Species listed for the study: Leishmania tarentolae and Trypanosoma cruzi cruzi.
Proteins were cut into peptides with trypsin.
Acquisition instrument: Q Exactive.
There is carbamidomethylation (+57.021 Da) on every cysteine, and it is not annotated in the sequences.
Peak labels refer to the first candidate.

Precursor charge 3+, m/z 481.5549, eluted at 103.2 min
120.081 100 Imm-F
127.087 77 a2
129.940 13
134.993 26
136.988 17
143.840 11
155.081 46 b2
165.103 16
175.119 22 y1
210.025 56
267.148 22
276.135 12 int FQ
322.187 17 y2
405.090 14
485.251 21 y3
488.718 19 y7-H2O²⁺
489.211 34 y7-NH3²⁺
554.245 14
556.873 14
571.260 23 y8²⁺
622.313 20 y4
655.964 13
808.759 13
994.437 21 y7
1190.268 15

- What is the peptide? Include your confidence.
  * GPFFQEDHYFR: near certain

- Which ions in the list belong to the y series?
  y1, y2, y3, y4, y7 and y8.

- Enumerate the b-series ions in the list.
  b2.

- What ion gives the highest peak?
  mz=120.081; ion=Imm-F; description=the immonium ion of phenylalanine

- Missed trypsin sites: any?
  Count: 0.